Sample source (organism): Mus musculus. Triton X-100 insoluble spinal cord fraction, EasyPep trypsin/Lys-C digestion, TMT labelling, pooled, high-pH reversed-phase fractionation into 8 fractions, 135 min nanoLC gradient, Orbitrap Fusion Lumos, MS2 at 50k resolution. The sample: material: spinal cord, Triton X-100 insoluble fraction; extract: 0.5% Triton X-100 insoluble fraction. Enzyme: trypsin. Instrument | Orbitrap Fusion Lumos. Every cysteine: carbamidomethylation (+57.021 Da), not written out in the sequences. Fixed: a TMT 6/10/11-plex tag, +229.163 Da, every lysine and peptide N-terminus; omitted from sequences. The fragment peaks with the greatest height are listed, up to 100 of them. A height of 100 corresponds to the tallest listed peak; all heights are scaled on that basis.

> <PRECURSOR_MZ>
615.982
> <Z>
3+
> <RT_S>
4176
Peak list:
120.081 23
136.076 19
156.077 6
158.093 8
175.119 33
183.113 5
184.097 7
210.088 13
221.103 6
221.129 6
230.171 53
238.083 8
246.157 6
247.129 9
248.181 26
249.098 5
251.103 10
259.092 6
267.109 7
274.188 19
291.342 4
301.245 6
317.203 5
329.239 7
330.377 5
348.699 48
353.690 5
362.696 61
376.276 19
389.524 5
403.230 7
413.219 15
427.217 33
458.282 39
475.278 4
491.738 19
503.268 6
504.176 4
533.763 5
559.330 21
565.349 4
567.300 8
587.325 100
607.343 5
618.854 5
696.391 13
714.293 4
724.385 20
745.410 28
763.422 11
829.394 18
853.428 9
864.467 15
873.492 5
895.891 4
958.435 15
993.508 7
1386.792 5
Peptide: VEEHEETFEE(-18.01)K
Match probability: 45%
Alternatives: VEEHEETFE(-18.01)EK, 40%; something else, 15%
Protein: Neurofilament medium polypeptide (Nefm, P08553); Residues: 815-825
Assigned peaks (best match): [(376.276, "y1"), (763.422, "y4"), (864.467, "y5"), (993.508, "y6"), (329.239, "b1"), (458.282, "b2"), (587.325, "b3"), (724.385, "b4"), (362.696, "b4 2+"), (853.428, "b5"), (427.217, "b5 2+"), (491.738, "b6 2+"), (745.410, "y4-H2O"), (353.690, "b4-H2O 2+"), (301.245, "a1"), (559.330, "a3"), (696.391, "a4"), (249.098, "int(EH-H2O)"), (259.092, "int(EE)"), (267.109, "int(EH)"), (120.081, "immonium F"), (230.171, "intact tag")]